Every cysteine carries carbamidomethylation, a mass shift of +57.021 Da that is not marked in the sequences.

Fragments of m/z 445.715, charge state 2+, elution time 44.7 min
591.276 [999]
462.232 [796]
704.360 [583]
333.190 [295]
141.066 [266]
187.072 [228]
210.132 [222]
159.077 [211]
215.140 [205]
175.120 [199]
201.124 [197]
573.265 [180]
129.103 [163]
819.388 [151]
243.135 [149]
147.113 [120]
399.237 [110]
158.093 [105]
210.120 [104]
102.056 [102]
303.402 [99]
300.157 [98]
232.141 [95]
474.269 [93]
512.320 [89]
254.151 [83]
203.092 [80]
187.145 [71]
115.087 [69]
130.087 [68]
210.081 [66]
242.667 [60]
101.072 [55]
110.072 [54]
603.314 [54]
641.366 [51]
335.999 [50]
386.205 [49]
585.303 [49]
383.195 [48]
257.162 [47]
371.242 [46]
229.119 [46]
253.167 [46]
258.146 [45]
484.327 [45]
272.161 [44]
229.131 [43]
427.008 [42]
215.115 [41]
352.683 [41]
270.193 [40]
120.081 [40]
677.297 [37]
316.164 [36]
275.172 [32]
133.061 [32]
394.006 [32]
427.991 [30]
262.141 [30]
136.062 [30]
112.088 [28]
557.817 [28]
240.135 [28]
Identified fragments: 591.276 is y5, 462.232 is y4, 704.360 is y6, 333.190 is y3, 187.072 is b2, 159.077 is a2, 215.140 is int LE-CO, 175.120 is y1, 201.124 is int DL-CO, 573.265 is y5-H2O, 819.388 is y7, 243.135 is int LE, 158.093 is y1-NH3, 102.056 is immonium E, 300.157 is b3, 232.141 is y2, 229.119 is int DL, 272.161 is a3, 215.115 is y2-NH3, 352.683 is y6²⁺, 316.164 is y3-NH3, 112.088 is immonium R-NH3
Peptide call: ADLEETGR
ID confidence: 0.99
Modified residues: none; Monoisotopic mass: 889.4141 Da; Share of listed intensity explained: 63%; Bonds covered: 7 of 7; From protein: ATP synthase subunit alpha, mitochondrial (blw, P35381); Residues: 65-72; Protein's organism: Drosophila melanogaster; Observed mass: 889.415 Da; Order taken from the database: none

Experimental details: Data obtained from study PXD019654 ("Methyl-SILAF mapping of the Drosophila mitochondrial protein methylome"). Organism of origin: Drosophila melanogaster. Digest: trypsin. Method used for fragmentation: HCD.